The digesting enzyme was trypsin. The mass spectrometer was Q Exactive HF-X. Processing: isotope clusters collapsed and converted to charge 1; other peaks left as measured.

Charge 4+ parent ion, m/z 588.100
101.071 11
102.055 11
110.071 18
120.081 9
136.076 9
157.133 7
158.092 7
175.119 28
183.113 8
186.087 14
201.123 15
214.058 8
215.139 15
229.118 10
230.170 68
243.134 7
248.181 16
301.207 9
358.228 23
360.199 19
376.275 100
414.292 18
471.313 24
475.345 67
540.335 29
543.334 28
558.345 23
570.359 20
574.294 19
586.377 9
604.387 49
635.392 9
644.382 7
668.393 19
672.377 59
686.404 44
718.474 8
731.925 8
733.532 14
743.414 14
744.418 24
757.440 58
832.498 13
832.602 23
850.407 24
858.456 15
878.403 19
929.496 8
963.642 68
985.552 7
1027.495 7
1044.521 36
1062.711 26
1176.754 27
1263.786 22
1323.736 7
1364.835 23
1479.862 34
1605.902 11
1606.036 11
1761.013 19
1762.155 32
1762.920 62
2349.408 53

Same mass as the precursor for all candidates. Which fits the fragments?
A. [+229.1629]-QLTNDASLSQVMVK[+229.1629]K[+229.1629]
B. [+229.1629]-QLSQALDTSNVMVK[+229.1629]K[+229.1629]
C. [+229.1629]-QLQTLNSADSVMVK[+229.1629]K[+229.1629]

Select B ([+229.1629]-QLSQALDTSNVMVK[+229.1629]K[+229.1629]). Ion types: b and y; matched: 9 for A, 16 for B and 7 for C.

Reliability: very high
Explained peaks: 376.28 -> y1 | 733.53 -> y2 | 832.60 -> y3 | 963.64 -> y4 | 1062.71 -> y5 | 1176.75 -> y6 | 1263.79 -> y7 | 1364.84 -> y8 | 1479.86 -> y9 | 832.50 -> y11(2+) | 358.23 -> b1 | 471.31 -> b2 | 558.35 -> b3 | 686.40 -> b4 | 757.44 -> b5 | 985.55 -> b7 | 731.93 -> y9-NH3(2+) | 540.34 -> b3-H2O | 668.39 -> b4-H2O | 101.07 -> immonium Q | 230.17 -> cleaved tag